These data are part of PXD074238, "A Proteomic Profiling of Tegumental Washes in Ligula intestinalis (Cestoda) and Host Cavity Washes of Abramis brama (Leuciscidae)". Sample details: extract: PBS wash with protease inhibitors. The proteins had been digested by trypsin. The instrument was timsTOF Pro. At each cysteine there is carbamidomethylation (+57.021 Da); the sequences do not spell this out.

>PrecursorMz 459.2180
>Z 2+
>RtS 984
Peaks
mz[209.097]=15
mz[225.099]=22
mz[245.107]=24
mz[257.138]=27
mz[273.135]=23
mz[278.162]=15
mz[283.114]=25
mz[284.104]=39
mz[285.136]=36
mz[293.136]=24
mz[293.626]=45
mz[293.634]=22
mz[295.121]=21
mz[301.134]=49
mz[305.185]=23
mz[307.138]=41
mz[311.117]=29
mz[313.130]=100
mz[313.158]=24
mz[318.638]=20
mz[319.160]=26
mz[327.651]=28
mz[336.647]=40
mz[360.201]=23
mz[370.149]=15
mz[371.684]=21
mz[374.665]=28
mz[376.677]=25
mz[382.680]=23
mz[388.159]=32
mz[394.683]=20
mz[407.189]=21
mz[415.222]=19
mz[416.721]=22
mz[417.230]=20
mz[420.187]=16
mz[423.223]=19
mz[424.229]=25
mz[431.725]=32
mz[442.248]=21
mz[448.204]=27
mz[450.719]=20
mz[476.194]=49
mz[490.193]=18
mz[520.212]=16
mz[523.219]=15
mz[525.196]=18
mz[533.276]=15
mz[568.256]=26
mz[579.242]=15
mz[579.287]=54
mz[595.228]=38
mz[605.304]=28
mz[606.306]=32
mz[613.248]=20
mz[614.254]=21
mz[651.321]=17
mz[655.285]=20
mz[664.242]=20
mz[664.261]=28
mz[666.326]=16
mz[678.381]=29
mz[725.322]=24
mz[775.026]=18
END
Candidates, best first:
- (fo)-FHYHSAK | likely
Fragment ions:
y3 +SAK	305.185
y4 +H	442.248
y5 +Y	605.304
y6²⁺ +H	371.684
b2 +(fo)-FH	313.130
b3 +Y	476.194
b4 +H	613.248
y4-H2O	424.229
y6-NH3	725.322
b2-H2O	295.121
a2	285.136
a3	448.204
YHS-H2O internal	370.149
YHS internal	388.159